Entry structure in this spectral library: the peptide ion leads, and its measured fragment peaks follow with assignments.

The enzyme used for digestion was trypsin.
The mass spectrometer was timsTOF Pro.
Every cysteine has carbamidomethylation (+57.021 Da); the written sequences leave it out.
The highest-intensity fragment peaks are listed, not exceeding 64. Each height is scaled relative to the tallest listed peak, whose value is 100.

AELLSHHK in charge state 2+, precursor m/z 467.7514
[
m/z 201.932; RelativeIntensity 10
m/z 210.117; RelativeIntensity 13
m/z 254.089; RelativeIntensity 11
m/z 284.170; RelativeIntensity 30; id y2
m/z 299.153; RelativeIntensity 10
m/z 303.167; RelativeIntensity 12
m/z 315.115; RelativeIntensity 9
m/z 315.202; RelativeIntensity 11
m/z 322.148; RelativeIntensity 9
m/z 332.200; RelativeIntensity 9
m/z 345.142; RelativeIntensity 9
m/z 354.123; RelativeIntensity 10
m/z 359.707; RelativeIntensity 10
m/z 360.234; RelativeIntensity 15
m/z 370.193; RelativeIntensity 11
m/z 374.178; RelativeIntensity 10
m/z 382.175; RelativeIntensity 12
m/z 389.142; RelativeIntensity 9
m/z 394.167; RelativeIntensity 18
m/z 394.199; RelativeIntensity 10
m/z 405.218; RelativeIntensity 11
m/z 407.233; RelativeIntensity 13
m/z 436.177; RelativeIntensity 14
m/z 442.174; RelativeIntensity 16
m/z 447.237; RelativeIntensity 9
m/z 450.088; RelativeIntensity 13
m/z 455.162; RelativeIntensity 8
m/z 455.199; RelativeIntensity 9
m/z 473.215; RelativeIntensity 9
m/z 475.238; RelativeIntensity 29; id internal-LSHH
m/z 476.210; RelativeIntensity 15
m/z 478.270; RelativeIntensity 11
m/z 487.274; RelativeIntensity 9
m/z 498.205; RelativeIntensity 10
m/z 508.253; RelativeIntensity 32; id y4
m/z 508.281; RelativeIntensity 10
m/z 518.256; RelativeIntensity 9
m/z 519.291; RelativeIntensity 12
m/z 525.310; RelativeIntensity 10
m/z 536.243; RelativeIntensity 8
m/z 550.248; RelativeIntensity 9
m/z 560.322; RelativeIntensity 13
m/z 560.333; RelativeIntensity 9
m/z 563.336; RelativeIntensity 10
m/z 587.305; RelativeIntensity 100
m/z 588.316; RelativeIntensity 27
m/z 589.301; RelativeIntensity 10
m/z 602.310; RelativeIntensity 10
m/z 603.277; RelativeIntensity 10
m/z 621.336; RelativeIntensity 43; id y5
m/z 632.335; RelativeIntensity 14
m/z 649.236; RelativeIntensity 10
m/z 658.272; RelativeIntensity 19
m/z 700.348; RelativeIntensity 9
m/z 701.328; RelativeIntensity 12
m/z 701.341; RelativeIntensity 12
m/z 706.351; RelativeIntensity 9
m/z 717.414; RelativeIntensity 16; id y6-NH3
m/z 718.345; RelativeIntensity 13
m/z 729.353; RelativeIntensity 11
m/z 734.426; RelativeIntensity 77; id y6
m/z 736.422; RelativeIntensity 12
m/z 781.354; RelativeIntensity 10
m/z 806.405; RelativeIntensity 10
]
Certainty: strong, 95%